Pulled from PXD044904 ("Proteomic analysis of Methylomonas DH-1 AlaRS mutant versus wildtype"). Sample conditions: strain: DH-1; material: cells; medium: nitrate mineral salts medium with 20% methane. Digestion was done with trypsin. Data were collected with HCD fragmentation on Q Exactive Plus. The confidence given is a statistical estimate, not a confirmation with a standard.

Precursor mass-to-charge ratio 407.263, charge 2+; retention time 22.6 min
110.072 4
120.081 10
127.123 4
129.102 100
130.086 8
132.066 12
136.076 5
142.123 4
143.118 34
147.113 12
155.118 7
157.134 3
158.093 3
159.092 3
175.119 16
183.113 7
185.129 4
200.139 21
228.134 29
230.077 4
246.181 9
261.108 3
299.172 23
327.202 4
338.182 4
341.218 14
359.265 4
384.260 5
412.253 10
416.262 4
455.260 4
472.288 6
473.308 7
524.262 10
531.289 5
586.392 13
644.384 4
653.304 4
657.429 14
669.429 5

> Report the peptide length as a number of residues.
7 residues long.

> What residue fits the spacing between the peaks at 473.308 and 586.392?
With a residue mass of 113.084, leucine or isoleucine (L/I) matches the gap of 113.084.

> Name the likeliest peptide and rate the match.
[Carbamidomethyl]-VAINLVK (prob. 85%)

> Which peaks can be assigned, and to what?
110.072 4 n/a
120.081 10 n/a
127.123 4 n/a
129.102 100 a1
130.086 8 y1-NH3
132.066 12 n/a
136.076 5 n/a
142.123 4 n/a
143.118 34 n/a
147.113 12 y1
155.118 7 n/a
157.134 3 int. AI-CO
158.093 3 n/a
159.092 3 n/a
175.119 16 n/a
183.113 7 n/a
185.129 4 int. AI
200.139 21 a2
228.134 29 b2
230.077 4 n/a
246.181 9 y2
261.108 3 n/a
299.172 23 int. AIN
327.202 4 int. NLV
338.182 4 n/a
341.218 14 b3
359.265 4 y3
384.260 5 n/a
412.253 10 int. AINL
416.262 4 n/a
455.260 4 b4
472.288 6 n/a
473.308 7 y4
524.262 10 n/a
531.289 5 n/a
586.392 13 y5
644.384 4 n/a
653.304 4 n/a
657.429 14 y6
669.429 5 n/a

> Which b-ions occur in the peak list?
b2, b3 and b4.

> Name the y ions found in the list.
y1, y2, y3, y4, y5 and y6.

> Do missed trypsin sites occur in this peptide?
Zero.

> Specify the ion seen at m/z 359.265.
Peak m/z 359.265 -> y3: the last 3 residues (LVK), charge 1+.